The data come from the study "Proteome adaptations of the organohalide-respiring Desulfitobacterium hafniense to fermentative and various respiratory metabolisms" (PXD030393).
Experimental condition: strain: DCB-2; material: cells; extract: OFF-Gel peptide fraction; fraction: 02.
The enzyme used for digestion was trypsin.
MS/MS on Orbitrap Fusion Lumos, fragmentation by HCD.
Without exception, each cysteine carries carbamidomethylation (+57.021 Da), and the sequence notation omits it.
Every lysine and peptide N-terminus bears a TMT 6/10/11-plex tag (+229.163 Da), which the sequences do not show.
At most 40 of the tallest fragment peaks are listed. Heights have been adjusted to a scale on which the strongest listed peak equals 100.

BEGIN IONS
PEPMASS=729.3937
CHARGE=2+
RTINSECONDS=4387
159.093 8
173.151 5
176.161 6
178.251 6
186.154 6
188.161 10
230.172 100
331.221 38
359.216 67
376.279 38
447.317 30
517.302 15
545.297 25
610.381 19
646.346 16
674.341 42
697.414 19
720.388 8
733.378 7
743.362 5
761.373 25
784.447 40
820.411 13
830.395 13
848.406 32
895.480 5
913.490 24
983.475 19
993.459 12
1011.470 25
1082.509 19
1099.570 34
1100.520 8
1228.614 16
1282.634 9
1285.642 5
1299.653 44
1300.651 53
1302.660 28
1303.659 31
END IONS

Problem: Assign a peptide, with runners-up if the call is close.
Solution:
  EWESSYAK, probability 0.99

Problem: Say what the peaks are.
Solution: y1 376.279 | y2 447.317 | y3 610.381 | y4 697.414 | y5 784.447 | y6 913.490 | y7 1099.570 | b1 359.216 | b2 545.297 | b3 674.341 | b4 761.373 | b5 848.406 | b6 1011.470 | b7 1082.509 | y6-H2O 895.480 | b4-H2O 743.362 | b5-H2O 830.395 | b6-H2O 993.459 | a1 331.221 | a2 517.302 | a3 646.346 | a4 733.378 | a5 820.411 | a6 983.475 | precursor-H2O++ 720.388 | imm(W) 159.093 | tag ion 230.172

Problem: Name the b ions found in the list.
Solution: b1, b2, b3, b4, b5, b6 and b7.

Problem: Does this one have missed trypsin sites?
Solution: None present.